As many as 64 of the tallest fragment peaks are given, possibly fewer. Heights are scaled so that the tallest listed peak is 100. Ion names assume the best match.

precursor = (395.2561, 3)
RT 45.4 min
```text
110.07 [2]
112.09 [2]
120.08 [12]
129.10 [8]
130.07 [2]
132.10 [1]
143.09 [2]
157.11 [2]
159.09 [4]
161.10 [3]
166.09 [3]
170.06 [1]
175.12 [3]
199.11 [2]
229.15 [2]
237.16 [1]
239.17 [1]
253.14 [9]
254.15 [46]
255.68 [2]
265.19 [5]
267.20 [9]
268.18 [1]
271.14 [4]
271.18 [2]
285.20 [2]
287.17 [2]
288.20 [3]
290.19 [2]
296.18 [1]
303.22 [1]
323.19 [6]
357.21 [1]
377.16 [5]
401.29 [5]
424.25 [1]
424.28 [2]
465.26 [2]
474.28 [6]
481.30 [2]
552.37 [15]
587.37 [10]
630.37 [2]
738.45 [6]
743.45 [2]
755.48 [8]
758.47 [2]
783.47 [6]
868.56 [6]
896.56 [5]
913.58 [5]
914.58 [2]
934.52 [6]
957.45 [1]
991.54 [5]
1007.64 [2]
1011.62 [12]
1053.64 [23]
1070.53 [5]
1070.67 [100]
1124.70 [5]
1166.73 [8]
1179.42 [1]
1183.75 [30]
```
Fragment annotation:
132.10 y1
288.20 y2
401.29 y3
587.37 y4
743.45 y6
157.11 b2^2
783.47 b6
896.56 b7
271.18 y2-NH3
296.18 b2-NH3
424.28 b3-NH3
481.30 b4-NH3
290.19 b5-H2O^2
755.48 a6
868.56 a7
1183.75 precursor
112.09 imm. R-NH3
159.09 imm. W
Top candidate: RRKGVWLRL - 90%
Mass error: +0.2 ppm; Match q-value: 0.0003; From protein: Lysophosphatidylserine lipase ABHD12 (ABHD12, Q8N2K0); Position in protein: 64-72; Stretches of unproven order: G4-V5

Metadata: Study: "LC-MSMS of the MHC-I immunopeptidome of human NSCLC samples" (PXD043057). The sample derives from Homo sapiens. Experimental condition: material: lung tumor tissue; clinical group: non-small cell lung carcinoma; extract: MHC class I immunoprecipitation (W6/32), eluted peptides. Peptides analyzed as is, no protease digest. Measurements were performed with orbitrap as the instrument.